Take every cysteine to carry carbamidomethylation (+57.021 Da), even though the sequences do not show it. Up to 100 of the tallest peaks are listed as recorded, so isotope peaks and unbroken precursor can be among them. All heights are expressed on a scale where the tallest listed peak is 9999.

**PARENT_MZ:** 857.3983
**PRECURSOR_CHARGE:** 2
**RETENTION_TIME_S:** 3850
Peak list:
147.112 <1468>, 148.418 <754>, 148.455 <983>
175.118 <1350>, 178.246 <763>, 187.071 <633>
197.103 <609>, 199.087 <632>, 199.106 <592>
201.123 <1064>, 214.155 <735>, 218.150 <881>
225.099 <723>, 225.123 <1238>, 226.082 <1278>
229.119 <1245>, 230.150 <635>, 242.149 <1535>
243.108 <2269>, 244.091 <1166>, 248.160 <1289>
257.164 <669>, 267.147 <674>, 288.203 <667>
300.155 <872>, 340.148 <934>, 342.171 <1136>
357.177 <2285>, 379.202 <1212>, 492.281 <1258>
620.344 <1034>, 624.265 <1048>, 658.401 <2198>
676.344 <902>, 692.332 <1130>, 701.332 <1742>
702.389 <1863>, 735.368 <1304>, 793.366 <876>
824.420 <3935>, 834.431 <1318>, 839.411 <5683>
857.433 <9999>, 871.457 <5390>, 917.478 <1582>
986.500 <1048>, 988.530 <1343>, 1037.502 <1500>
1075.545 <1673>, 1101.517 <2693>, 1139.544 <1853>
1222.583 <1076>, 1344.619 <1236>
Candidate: LQDAM(+15.99)SAM(+15.99)VDQLMTK (secure, 99%)
Mods: oxidation on M5 and oxidation on M8
Molecular formula: C69H120N18O26S3
Theoretical neutral mass: 1712.7783 Da
Mass error: +2.2 ppm
Cleavages seen: 10 of 14
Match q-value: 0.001
From protein: L-lactate dehydrogenase (g.36670, A0A1B6EQX6)
Precursor neutral mass: 1712.782 Da
Residues the ladder does not order: L1-Q2, A4-M5, S6-M8
Fragment ions:
| m/z | ion |
|---|---|
| 147.112 | y1 |
| 248.160 | y2 |
| 379.202 | y3 |
| 492.281 | y4 |
| 620.344 | y5 |
| 735.368 | y6 |
| 834.431 | y7 |
| 1139.544 | y10 |
| 242.149 | b2 |
| 357.177 | b3 |
| 230.150 | y2-H2O |
| 917.478 | y8-CH4SO |
| 1075.545 | y10-CH4SO |
| 1222.583 | y11-CH4SO |
| 225.123 | b2-NH3 |
| 340.148 | b3-NH3 |
| 214.155 | a2 |

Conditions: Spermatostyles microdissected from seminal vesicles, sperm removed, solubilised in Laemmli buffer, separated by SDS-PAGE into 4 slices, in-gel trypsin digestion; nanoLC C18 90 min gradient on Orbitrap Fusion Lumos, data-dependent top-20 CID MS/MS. Conditions of this sample: organism: Cuerna striata; material: spermatostyles (pooled from several males); extract: SDS-PAGE gel slice, in-gel tryptic digest; fraction: gel slice 2. The proteins were cleaved with trypsin. Measured on Orbitrap Fusion Lumos.